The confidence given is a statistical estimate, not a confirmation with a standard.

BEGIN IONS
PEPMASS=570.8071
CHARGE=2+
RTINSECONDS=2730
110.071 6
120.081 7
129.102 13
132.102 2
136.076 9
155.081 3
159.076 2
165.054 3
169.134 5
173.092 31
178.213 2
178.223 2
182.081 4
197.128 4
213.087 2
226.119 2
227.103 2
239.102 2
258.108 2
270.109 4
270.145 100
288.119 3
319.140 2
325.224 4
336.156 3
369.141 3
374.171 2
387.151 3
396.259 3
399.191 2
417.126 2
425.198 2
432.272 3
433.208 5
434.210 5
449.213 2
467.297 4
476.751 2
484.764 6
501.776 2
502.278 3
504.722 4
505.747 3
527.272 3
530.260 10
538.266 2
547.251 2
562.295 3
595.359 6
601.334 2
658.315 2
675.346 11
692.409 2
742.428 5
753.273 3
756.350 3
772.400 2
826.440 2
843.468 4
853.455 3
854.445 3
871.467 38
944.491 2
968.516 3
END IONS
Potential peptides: {"PVKAAQFEPPG": "firm, 99%"}
PTMs: none
Elemental formula: C53H81N13O15
Mass error: +1.9 ppm
Cleavages seen: 8 of 10
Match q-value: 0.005
Ion assignments:
| m/z | ion |
|---|---|
| 120.081 | immonium F |
| 155.081 | y2-H2O |
| 169.134 | a2 |
| 173.092 | y2 |
| 197.128 | b2 |
| 227.103 | EP internal |
| 270.145 | y3 |
| 325.224 | b3 |
| 374.171 | FEP internal |
| 396.259 | b4 |
| 399.191 | y4 |
| 467.297 | b5 |
| 484.764 | b9^2 |
| 562.295 | parent-NH3^2 |
| 595.359 | b6 |
| 742.428 | b7 |
| 843.468 | a8 |
| 853.455 | b8-H2O |
| 854.445 | b8-NH3 |
| 871.467 | b8 |
| 944.491 | y9 |
| 968.516 | b9 |

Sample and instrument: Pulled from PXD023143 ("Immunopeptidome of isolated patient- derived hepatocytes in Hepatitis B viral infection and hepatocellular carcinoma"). The sample was sourced from Homo sapiens. Enzyme field: none; sample not digested. Instrument used: Orbitrap Fusion Lumos. Fragmentation used: HCD.